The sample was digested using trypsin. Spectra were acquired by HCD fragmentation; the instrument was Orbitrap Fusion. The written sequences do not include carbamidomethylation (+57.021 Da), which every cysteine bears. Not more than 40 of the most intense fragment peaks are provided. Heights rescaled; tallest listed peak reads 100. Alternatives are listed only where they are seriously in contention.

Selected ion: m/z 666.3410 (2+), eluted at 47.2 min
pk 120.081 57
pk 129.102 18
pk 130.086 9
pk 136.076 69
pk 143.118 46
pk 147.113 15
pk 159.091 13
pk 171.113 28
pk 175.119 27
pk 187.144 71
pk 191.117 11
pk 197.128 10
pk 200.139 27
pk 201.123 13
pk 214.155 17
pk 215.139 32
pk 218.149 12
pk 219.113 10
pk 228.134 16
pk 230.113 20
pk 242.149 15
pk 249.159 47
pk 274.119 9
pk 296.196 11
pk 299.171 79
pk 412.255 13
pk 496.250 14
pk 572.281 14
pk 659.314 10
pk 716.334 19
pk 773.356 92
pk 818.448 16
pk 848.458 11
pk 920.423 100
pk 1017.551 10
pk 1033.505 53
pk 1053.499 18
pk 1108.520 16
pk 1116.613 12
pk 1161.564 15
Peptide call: AVQLFGGYGYTR
Assignment confidence: firm
PTMs: none | Monoisotopic mass: 1330.6670 Da | Precursor error: +0.3 ppm | Matched intensity: 65% | Bond coverage: 8 of 11 | Observed mass: 1330.667 Da | Order not shown by the fragments: A1-V2, G9-T11
Marked peaks: 120.08 immonium F, 136.08 immonium Y, 143.12 a(2), 171.11 b(2), 175.12 y(1), 200.14 internal VQ-CO, 214.16 internal QL-CO, 228.13 internal VQ, 242.15 internal QL, 299.17 b(3), 412.26 b(4), 496.25 y(4), 572.28 y(10)-H2O(2+), 659.31 y(5), 716.33 y(6), 773.36 y(7), 920.42 y(8), 1033.51 y(9), 1161.56 y(10)